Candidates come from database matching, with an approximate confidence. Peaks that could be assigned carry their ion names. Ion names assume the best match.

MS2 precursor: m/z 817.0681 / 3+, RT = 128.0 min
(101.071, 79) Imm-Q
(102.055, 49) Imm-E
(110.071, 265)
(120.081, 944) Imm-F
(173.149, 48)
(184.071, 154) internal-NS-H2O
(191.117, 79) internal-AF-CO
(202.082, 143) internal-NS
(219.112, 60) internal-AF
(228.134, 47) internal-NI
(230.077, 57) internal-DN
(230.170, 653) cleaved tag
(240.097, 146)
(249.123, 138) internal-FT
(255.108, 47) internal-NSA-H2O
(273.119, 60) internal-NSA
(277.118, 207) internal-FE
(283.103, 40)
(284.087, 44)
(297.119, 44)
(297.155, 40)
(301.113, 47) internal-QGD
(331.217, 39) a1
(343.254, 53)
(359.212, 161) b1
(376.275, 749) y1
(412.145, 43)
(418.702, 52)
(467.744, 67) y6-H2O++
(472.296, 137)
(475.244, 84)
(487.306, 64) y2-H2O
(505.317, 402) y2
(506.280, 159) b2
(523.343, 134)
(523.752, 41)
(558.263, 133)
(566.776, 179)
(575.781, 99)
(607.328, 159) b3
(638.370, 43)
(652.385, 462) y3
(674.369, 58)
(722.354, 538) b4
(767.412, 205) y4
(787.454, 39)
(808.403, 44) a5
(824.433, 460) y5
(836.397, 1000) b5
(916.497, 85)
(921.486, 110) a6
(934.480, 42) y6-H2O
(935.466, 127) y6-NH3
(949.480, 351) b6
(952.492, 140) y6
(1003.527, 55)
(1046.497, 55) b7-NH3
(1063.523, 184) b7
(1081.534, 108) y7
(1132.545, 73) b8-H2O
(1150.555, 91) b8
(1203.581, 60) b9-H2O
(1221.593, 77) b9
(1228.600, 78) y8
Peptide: [TMT6plex]-EFTDNINSAFEQGDFEK[TMT6plex]
Probability correct: 0.99
Next best: n/a
Mods: a TMT 6/10/11-plex tag on the N-terminus and a TMT 6/10/11-plex tag on K17 | Intensity explained: 82% | Measured neutral mass: 2448.182 Da | Order not shown by the fragments: none

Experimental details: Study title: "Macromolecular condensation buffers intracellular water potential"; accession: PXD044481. The sample material stems from Mus musculus. Proteolytic enzyme: trypsin. Instrument used: Q Exactive. Fragmentation used: HCD.